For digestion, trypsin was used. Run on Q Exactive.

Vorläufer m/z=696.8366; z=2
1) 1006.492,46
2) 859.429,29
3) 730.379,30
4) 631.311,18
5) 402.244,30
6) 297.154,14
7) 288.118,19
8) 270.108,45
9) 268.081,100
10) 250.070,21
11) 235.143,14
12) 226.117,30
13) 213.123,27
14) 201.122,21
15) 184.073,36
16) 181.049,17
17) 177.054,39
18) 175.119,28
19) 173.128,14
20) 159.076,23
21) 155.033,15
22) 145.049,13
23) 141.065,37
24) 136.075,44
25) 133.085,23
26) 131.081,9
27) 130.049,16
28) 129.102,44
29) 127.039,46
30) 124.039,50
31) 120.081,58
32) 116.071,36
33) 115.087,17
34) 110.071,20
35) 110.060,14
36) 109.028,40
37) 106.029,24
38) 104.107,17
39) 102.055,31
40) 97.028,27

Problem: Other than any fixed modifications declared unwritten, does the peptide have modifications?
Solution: No, there is none to report.

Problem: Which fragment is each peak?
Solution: imm. E = 102.055; imm. F = 120.081; a2 = 131.081; b2-H2O = 141.065; b2 = 159.076; y1 = 175.119; b3-H2O = 270.108; b3 = 288.118; y3 = 402.244; y5 = 631.311; y6 = 730.379; y7 = 859.429; y8 = 1006.492

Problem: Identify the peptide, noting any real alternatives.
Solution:
1. GTEVFEVNDNLR - 0.99

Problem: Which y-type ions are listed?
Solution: y1, y3, y5, y6, y7 and y8.

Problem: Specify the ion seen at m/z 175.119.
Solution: The signal at m/z 175.119 corresponds to y1, namely the last residue (R), charge 1+.

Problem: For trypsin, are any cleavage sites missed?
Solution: Count: 0.